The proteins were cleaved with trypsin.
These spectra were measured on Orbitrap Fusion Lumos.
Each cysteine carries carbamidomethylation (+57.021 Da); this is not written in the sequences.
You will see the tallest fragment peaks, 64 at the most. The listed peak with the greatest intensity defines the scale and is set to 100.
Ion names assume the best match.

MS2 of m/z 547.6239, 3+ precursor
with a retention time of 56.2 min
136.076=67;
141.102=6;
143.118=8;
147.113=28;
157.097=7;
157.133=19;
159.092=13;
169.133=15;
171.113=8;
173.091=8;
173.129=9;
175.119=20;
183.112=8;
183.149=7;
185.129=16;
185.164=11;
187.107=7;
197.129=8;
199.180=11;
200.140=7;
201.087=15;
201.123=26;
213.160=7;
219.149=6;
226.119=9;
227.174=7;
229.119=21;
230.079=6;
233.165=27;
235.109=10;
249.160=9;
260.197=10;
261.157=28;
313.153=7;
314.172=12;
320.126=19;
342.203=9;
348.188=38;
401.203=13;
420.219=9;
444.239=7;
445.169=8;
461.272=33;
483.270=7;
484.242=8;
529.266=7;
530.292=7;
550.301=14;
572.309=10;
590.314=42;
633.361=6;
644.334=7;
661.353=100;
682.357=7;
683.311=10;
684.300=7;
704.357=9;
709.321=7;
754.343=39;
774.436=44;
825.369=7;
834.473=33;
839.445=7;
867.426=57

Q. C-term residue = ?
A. Lysine, written K.

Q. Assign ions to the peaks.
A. 661.353 y6 | 136.076 Imm-Y | 867.426 b7 | 774.436 y7 | 590.314 y5 | 754.343 b6 | 348.188 y3 | 461.272 y4 | 147.113 y1 | 261.157 y2 | 201.123 int LS | 157.133 int AL-CO | 185.129 int AL | 201.087 int AE | 401.203 int AELS | 314.172 int LAE | 199.180 int LL-CO | 572.309 y5-H2O | 683.311 b5 | 173.129 int LS-CO | 183.112 int LS-H2O | 173.091 int AE-CO | 227.174 int LL

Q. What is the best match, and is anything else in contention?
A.
1. YKEFDALLAELSNK, 99%

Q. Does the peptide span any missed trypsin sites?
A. No cut occurred after K2, so the count is 1.

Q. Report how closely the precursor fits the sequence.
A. The mass error is +2.5 ppm, as the calculated m/z is 547.6225.